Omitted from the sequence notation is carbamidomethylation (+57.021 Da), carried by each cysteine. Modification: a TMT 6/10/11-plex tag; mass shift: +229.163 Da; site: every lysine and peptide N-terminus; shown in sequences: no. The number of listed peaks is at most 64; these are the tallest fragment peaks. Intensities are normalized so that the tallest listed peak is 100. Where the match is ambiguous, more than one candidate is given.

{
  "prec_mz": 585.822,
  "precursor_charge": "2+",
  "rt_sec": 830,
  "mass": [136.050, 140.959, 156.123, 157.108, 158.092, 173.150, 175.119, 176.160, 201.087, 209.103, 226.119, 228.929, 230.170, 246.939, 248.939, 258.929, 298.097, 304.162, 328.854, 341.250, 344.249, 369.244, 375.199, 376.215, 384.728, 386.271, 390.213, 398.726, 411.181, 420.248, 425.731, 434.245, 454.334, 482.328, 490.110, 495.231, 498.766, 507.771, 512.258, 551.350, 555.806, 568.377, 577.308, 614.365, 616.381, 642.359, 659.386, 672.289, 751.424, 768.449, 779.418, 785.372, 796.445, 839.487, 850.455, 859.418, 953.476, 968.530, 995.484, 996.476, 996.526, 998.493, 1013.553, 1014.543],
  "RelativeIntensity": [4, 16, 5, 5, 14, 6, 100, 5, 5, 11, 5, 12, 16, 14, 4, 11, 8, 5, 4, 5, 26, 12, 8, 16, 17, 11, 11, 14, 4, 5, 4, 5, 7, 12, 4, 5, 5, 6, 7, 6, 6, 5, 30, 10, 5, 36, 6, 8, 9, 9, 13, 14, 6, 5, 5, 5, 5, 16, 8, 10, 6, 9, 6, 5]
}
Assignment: RLCHAER
Conf.: very high
PTMs: only the fixed ones; Explained intensity: 59%; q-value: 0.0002
Ion assignments: 175.119 y1; 304.162 y2; 375.199 y3; 512.258 y4; 672.289 y5; 785.372 y6; 386.271 b1; 659.386 b3; 796.445 b4; 398.726 b4++; 434.245 b5++; 996.526 b6; 498.766 b6++; 157.108 y1-H2O; 158.092 y1-NH3; 495.231 y4-NH3; 482.328 b2-NH3; 642.359 b3-NH3; 779.418 b4-NH3; 390.213 b4-NH3++; 850.455 b5-NH3; 425.731 b5-NH3++; 768.449 a4; 968.530 a6; 577.308 p-NH3++; 201.087 internal AE; 209.103 internal HA; 298.097 internal CH; 411.181 internal LCH; 230.170 whole tag

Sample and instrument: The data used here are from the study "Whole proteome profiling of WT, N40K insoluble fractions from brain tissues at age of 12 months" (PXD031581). Organism: Mus musculus. The sample: run type: fraction series; material: hippocampus; time: 12 months of age; extract: RIPA-insoluble fraction (8 M urea, 2% SDS); tmt mix: wild type and N40K transgenic; fraction: 36. Digest: trypsin. The spectra come from Q Exactive HF, and fragmentation was by HCD.